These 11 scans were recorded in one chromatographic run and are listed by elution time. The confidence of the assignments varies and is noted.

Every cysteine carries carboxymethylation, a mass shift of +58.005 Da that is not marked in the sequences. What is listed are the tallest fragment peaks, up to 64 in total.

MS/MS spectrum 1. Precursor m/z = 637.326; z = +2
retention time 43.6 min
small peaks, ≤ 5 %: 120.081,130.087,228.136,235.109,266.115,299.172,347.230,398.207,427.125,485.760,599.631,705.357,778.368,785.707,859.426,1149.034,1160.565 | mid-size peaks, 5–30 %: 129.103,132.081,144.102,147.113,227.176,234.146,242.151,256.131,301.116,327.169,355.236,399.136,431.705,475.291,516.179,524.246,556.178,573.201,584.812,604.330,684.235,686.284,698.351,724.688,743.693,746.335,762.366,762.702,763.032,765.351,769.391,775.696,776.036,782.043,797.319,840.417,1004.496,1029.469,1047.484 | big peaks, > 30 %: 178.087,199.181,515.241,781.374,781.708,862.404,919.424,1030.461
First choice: ILQGPCEQISK
Match confidence: 99%
Explained intensity: 53% | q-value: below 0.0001 | Taxon: Mus musculus
Labelled peaks: 919.424 (y(8)); 199.181 (a(2)); 515.241 (y(9)-H2O^2); 1030.461 (y(9)-NH3); 862.404 (y(7)); 227.176 (b(2)); 431.705 (y(7)^2); 234.146 (y(2)); 1047.484 (y(9)); 1029.469 (y(9)-H2O); 242.151 (internal LQ); 475.291 (y(4)); 355.236 (b(3)); 129.103 (y(1)-H2O); 765.351 (y(6)); 147.113 (y(1)); 524.246 (y(9)^2); 604.330 (y(5)); 516.179 (internal PCEQ); 1160.565 (y(10)); 347.230 (y(3)); 299.172 (internal LQG); 130.087 (y(1)-NH3)

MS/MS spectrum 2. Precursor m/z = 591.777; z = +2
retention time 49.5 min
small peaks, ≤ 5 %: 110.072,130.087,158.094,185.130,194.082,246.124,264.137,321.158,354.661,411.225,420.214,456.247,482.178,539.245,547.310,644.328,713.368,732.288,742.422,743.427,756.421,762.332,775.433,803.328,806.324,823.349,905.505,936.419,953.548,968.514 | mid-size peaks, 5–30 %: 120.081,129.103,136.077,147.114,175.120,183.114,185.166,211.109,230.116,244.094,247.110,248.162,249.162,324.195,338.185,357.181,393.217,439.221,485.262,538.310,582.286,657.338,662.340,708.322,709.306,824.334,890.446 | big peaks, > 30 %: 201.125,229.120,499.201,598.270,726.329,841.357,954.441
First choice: EVLDQVCYR
Match confidence: 99%
Explained intensity: 70% | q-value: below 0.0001 | Taxon: Mus musculus
Labelled peaks: 841.357 (y(6)); 954.441 (y(7)); 201.125 (a(2)); 499.201 (y(3)); 726.329 (y(5)); 598.270 (y(4)); 229.120 (b(2)); 709.306 (y(5)-NH3); 175.120 (y(1)); 136.077 (Imm-Y); 357.181 (internal LDQ); 211.109 (b(2)-H2O); 338.185 (y(2)); 324.195 (b(3)-H2O); 244.094 (internal DQ); 439.221 (b(4)-H2O); 824.334 (y(6)-NH3); 482.178 (y(3)-NH3); 321.158 (y(2)-NH3); 456.247 (internal VLDQ); 823.349 (y(6)-H2O); 158.094 (y(1)-NH3)

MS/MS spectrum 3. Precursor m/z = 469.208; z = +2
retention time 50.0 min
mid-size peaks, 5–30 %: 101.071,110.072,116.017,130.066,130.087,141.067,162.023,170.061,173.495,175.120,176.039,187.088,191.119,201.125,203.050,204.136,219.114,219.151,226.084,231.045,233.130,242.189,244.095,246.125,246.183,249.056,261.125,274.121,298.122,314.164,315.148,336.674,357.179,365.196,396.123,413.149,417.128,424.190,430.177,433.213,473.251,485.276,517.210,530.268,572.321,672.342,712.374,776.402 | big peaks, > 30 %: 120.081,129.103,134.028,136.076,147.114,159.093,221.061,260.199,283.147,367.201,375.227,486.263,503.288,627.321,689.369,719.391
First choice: CSWQDLK
Match confidence: 99%
Explained intensity: 51% | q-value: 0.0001
Labelled peaks: 159.093 (Imm-W); 260.199 (y(2)); 134.028 (a(1)); 147.114 (y(1)); 221.061 (a(2)); 689.369 (y(5)); 129.103 (y(1)-H2O); 486.263 (y(4)-NH3); 503.288 (y(4)); 375.227 (y(3)); 130.087 (y(1)-NH3); 776.402 (y(6)); 485.276 (y(4)-H2O); 430.177 (internal WQD); 244.095 (internal QD); 249.056 (b(2)); 315.148 (internal WQ); 274.121 (internal SW); 246.125 (internal SW-CO); 336.674 (y(5)-NH3^2); 242.189 (y(2)-H2O); 417.128 (b(3)-H2O); 357.179 (internal QDL); 517.210 (internal SWQD); 101.071 (Imm-Q); 672.342 (y(5)-NH3); 231.045 (b(2)-H2O)

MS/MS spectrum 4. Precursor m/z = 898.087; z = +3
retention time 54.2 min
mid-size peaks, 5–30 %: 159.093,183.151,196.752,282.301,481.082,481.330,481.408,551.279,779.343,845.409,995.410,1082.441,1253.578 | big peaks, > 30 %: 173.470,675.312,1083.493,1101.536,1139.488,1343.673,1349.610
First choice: WSSTRPEVASIEPLGSSEQQCSQK
Match confidence: 90%
Explained intensity: 71% | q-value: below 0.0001 | Taxon: Mus musculus
Labelled peaks: 675.312 (y(12)^2); 1349.610 (y(12)); 1343.673 (b(12)); 1139.488 (y(10)); 1101.536 (b(10)); 1082.441 (y(9)); 551.279 (b(10)^2); 995.410 (y(8)); 1253.578 (y(23)^2); 779.343 (y(6)); 159.093 (Imm-W)

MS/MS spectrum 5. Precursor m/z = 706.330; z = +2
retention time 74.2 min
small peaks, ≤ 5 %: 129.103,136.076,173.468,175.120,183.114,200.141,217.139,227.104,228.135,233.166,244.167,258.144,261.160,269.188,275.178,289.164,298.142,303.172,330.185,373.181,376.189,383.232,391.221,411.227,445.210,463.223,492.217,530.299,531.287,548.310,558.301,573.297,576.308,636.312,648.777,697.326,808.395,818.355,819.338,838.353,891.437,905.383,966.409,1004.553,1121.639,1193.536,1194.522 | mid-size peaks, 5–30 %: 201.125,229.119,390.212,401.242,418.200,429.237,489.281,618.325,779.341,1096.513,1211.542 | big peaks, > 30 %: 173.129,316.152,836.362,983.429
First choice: SLDLFGCEVTNR
Match confidence: 99%
Explained intensity: 90% | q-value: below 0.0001 | Taxon: Mus musculus
Labelled peaks: 836.362 (y(7)); 983.429 (y(8)); 316.152 (b(3)); 173.129 (a(2)); 201.125 (b(2)); 1211.542 (y(10)); 1096.513 (y(9)); 779.341 (y(6)); 390.212 (y(3)); 489.281 (y(4)); 429.237 (b(4)); 229.119 (internal LD); 618.325 (y(5)); 401.242 (a(4)); 175.120 (y(1)); 233.166 (internal LF-CO); 411.227 (b(4)-H2O); 289.164 (y(2)); 298.142 (b(3)-H2O); 819.338 (y(7)-NH3); 376.189 (internal DLF); 966.409 (y(8)-NH3); 492.217 (y(8)^2); 548.310 (a(5)); 373.181 (y(3)-NH3); 818.355 (y(7)-H2O); 1193.536 (y(10)-H2O); 1194.522 (y(10)-NH3); 261.160 (internal LF); 697.326 (p-H2O^2); 183.114 (b(2)-H2O); 905.383 (b(8)-H2O); 576.308 (b(5)); 558.301 (b(5)-H2O)

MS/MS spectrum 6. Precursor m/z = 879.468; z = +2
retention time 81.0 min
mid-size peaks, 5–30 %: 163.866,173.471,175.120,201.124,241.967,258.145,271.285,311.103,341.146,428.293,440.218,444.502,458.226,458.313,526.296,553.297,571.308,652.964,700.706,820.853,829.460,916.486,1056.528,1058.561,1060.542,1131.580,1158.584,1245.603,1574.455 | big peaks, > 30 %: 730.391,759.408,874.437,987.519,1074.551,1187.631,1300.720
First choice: EATGVLLSIDGEDGIIR
Match confidence: 99%
Explained intensity: 63% | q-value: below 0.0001 | Taxon: Mus musculus
Labelled peaks: 1074.551 (y(10)); 1187.631 (y(11)); 1300.720 (y(12)); 874.437 (y(8)); 987.519 (y(9)); 759.408 (y(7)); 553.297 (b(6)-H2O); 458.313 (y(4)); 1056.528 (y(10)-H2O); 440.218 (b(5)-H2O); 571.308 (b(6)); 458.226 (b(5)); 258.145 (internal TGV); 201.124 (internal LS); 175.120 (y(1)); 341.146 (b(4)-H2O)

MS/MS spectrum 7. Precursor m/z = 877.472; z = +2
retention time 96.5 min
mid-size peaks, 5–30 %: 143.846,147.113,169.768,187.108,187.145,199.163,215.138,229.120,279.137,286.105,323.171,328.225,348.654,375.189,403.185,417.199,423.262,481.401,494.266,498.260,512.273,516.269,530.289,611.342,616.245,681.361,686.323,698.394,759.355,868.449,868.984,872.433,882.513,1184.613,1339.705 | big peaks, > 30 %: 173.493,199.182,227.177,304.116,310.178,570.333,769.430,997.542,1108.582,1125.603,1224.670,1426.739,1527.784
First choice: LLTSDVQDIAQFLYK
Match confidence: 99%
Explained intensity: 82% | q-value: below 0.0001 | Taxon: Mus musculus
Labelled peaks: 1125.603 (y(9)); 997.542 (y(8)); 199.182 (a(2)); 227.177 (b(2)); 769.430 (y(6)); 1108.582 (y(9)-NH3); 1224.670 (y(10)); 1527.784 (y(13)); 1426.739 (y(12)); 304.116 (internal TSD); 570.333 (y(4)); 310.178 (y(2)); 882.513 (y(7)); 698.394 (y(5)); 1339.705 (y(11)); 328.225 (b(3)); 423.262 (y(3)); 403.185 (internal TSDV); 286.105 (internal TSD-H2O); 681.361 (y(5)-NH3); 147.113 (y(1)); 530.289 (b(5)); 512.273 (b(5)-H2O); 872.433 (b(8)); 611.342 (b(6)-H2O); 1184.613 (b(11)); 417.199 (internal LTSD); 187.145 (internal LT-CO); 229.120 (internal DI); 215.138 (internal LT)

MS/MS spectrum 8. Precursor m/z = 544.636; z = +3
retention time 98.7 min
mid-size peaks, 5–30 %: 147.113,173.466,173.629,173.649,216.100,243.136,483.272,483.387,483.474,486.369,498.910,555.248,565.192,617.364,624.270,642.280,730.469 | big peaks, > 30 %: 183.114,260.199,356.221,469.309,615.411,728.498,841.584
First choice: EVENTSMILELIIK
Match confidence: 90%
Explained intensity: 67% | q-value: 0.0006 | Taxon: Mus musculus
Labelled peaks: 728.498 (y(6)); 356.221 (internal ILE); 615.411 (y(5)); 260.199 (y(2)); 841.584 (y(7)); 469.309 (internal ILEL); 243.136 (internal LE); 147.113 (y(1)); 642.280 (b(6)-H2O); 486.369 (y(4)); 555.248 (b(5)-H2O); 216.100 (internal NT)

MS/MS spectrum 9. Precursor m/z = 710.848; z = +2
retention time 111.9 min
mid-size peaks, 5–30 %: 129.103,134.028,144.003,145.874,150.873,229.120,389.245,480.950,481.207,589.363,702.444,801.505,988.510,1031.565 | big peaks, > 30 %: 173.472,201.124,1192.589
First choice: DLDELM[+15.9949]EAVLEK
Match confidence: 60%
Not ruled out: none of these - 40%
Labelled peaks: 201.124 (a(2)); 1192.589 (y(10)); 229.120 (b(2)); 389.245 (y(3)); 129.103 (y(1)-H2O)

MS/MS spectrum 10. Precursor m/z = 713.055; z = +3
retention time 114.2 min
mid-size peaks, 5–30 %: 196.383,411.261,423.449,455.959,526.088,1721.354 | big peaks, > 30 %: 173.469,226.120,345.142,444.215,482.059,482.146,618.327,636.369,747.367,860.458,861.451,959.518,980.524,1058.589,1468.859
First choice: TDQVPQPTLVVVLEDIASGR
Match confidence: 90%
Explained intensity: 61% | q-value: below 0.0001 | Taxon: Mus musculus
Labelled peaks: 747.367 (y(7)); 959.518 (y(9)); 860.458 (y(8)); 345.142 (b(3)); 618.327 (y(6)); 1058.589 (y(10)); 1468.859 (y(14)); 226.120 (internal PQ); 980.524 (b(9)); 444.215 (b(4)); 411.261 (internal PTLV)

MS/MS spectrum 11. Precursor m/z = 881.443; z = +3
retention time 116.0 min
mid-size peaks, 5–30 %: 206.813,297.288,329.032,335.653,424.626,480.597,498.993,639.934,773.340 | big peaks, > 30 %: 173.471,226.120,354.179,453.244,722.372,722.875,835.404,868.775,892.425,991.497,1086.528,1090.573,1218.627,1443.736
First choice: EALAQCVLAEIPQQVVGYFNTYK
Match confidence: 90%
Explained intensity: 64% | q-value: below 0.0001 | Taxon: Mus musculus
Labelled peaks: 991.497 (y(8)); 354.179 (internal PQQ); 892.425 (y(7)); 722.875 (y(12)^2 M+1); 226.120 (internal PQ); 1443.736 (y(12)); 1218.627 (y(10)); 722.372 (y(12)^2); 1090.573 (y(9)); 835.404 (y(6)); 1086.528 (b(10))

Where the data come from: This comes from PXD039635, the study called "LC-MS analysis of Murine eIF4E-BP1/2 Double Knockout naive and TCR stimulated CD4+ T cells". The sample analysed here came from Mus musculus. The sample: material: CD4+ T cells. The protease used was trypsin. Analysis was carried out on Orbitrap Fusion.